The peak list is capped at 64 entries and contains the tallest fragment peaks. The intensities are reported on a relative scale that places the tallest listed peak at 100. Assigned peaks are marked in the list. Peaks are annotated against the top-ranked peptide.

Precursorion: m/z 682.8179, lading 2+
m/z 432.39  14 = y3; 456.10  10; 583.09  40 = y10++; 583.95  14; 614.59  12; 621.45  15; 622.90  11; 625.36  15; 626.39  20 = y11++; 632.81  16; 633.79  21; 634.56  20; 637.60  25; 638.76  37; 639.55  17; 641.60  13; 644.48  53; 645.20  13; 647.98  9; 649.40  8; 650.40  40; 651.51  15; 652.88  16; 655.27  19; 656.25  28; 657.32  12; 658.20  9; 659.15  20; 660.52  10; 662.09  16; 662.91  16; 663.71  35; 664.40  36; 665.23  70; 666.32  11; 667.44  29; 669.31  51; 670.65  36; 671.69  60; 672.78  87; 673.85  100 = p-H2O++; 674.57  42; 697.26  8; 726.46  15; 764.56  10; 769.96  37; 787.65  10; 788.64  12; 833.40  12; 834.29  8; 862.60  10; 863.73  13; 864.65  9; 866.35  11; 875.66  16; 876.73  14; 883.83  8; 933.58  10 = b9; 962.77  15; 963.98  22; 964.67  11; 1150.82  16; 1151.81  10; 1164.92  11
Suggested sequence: ISDSSSNEIEQR (confidence 99%)
Mods: none | Theoretical neutral mass: 1363.6216 Da | Precursor error: -0.2 ppm | Backbone bonds with an ion: 3 of 11 | Precursor neutral mass: 1363.621 Da

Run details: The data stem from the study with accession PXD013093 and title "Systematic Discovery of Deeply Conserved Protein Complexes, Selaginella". Sample species: Selaginella moellendorffii. Sample conditions: run type: fraction series; material: green tissue; extract: native protein extract, size exclusion chromatography; fraction: SEC fraction 12. The peptides come from proteins digested with trypsin. The instrument used was Orbitrap Fusion Lumos. Fragment masses are of low resolution, good to about 0.5 m/z.